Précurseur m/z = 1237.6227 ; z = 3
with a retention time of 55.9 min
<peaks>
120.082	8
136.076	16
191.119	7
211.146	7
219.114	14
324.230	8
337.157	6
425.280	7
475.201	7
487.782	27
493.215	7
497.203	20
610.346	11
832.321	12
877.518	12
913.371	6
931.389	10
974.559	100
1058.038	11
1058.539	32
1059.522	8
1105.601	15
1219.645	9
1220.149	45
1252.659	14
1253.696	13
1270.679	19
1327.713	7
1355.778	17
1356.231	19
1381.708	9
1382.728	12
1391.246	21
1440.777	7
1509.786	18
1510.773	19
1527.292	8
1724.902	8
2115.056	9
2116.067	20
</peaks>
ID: FAYDYGDVAGLTPLLPMYTLGAEFMPPGIHAGGLR
Reliability: 0.90
Calculated mass: 3709.8313 Da
Protein: Tryptophan synthase beta chain (trpB, A0A1M6HEH4)
Measured neutral mass: 3709.846 Da
What each peak is:
| m/z | ion |
|---|---|
| 610.346 | y6 |
| 974.559 | y10 |
| 487.782 | y10 2+ |
| 1105.601 | y11 |
| 1252.659 | y12 |
| 1381.708 | y13 |
| 1509.786 | y15 |
| 2115.056 | y20 |
| 1058.038 | y20 2+ |
| 1219.645 | y23 2+ |
| 219.114 | b2 |
| 497.203 | b4 |
| 832.321 | b7 |
| 931.389 | b8 |
| 913.371 | b8-H2O |
| 191.119 | a2 |
| 211.146 | int(PL) |
| 324.230 | int(PLL) |
| 425.280 | int(LTPL) |
| 493.215 | int(PMYT) |
| 120.082 | F immonium |
| 136.076 | Y immonium |
| 2116.067 | y20 M+1 |

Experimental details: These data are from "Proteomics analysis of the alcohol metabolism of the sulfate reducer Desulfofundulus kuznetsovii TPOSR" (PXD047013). The sample was obtained from Desulfofundulus sp. TPOSR. Experimental condition: strain: TPOSR (DSM 110707); genome: GCF_011393055.1; material: cells; treatment: lactate (20 mM) as electron donor; time: mid-exponential phase. Enzymatic digestion was performed using trypsin. Instrument and fragmentation method: Orbitrap Exploris 480, HCD.